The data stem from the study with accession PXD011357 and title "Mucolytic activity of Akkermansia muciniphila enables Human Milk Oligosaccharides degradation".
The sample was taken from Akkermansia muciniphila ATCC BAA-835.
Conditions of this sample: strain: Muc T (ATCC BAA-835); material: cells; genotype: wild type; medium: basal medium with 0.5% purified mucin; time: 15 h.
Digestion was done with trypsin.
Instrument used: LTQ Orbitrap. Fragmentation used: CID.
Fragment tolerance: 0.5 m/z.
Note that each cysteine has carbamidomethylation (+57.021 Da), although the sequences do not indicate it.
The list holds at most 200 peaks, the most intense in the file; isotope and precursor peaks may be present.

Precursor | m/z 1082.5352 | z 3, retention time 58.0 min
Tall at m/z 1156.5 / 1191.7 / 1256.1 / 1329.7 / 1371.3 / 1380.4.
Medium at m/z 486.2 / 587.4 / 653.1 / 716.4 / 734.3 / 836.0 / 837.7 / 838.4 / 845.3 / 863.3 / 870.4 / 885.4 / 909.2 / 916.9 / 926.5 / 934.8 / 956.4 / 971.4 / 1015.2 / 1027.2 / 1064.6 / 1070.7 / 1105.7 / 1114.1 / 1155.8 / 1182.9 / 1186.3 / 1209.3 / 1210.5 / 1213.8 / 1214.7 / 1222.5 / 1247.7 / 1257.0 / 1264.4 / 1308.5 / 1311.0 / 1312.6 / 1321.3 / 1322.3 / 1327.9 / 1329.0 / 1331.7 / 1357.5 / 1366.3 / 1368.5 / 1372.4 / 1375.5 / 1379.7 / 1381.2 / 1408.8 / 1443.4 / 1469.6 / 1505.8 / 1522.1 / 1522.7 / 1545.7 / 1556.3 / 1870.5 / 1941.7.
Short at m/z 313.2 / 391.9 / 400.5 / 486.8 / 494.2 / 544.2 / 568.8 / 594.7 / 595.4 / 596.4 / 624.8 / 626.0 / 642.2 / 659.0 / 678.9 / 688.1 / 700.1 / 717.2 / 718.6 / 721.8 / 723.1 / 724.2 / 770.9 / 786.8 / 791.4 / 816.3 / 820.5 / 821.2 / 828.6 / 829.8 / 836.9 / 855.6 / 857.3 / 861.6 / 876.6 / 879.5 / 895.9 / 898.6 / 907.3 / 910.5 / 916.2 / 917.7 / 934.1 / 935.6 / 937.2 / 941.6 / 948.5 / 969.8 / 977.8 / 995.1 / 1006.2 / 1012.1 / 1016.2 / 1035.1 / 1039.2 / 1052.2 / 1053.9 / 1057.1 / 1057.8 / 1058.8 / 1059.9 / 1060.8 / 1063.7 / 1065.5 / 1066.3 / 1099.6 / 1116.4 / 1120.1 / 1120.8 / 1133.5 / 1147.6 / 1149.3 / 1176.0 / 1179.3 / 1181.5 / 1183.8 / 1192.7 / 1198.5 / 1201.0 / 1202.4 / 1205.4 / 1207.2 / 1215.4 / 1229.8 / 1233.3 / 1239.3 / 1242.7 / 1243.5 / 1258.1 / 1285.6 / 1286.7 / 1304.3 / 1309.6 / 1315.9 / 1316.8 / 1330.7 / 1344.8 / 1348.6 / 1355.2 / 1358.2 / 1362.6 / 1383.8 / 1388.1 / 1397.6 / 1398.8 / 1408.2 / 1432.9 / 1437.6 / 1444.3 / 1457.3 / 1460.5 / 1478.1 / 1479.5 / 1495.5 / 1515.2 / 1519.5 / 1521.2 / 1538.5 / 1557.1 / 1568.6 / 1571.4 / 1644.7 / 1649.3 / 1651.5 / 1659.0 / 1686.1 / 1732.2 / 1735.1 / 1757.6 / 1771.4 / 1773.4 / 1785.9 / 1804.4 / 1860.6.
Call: VPSSEVTEADVEEALNSLAEQIAEFTPVDR
Est. probability: 90%
Calculated monoisotopic mass: 3244.5623 Da; Neutral mass: 3244.584 Da
Assigned peaks: y4 (486.2), y5 (587.4), y6 (734.3), b16 2+ (836.0), y7 (863.3), b22 2+ (1156.5), b23-H2O 2+ (1182.9), b23 2+ (1191.7), y22 2+ (1209.3), b12 (1243.5), b25-H2O 2+ (1321.3), b25 2+ (1329.7), b26 2+ (1380.4), b28-H2O 2+ (1469.6)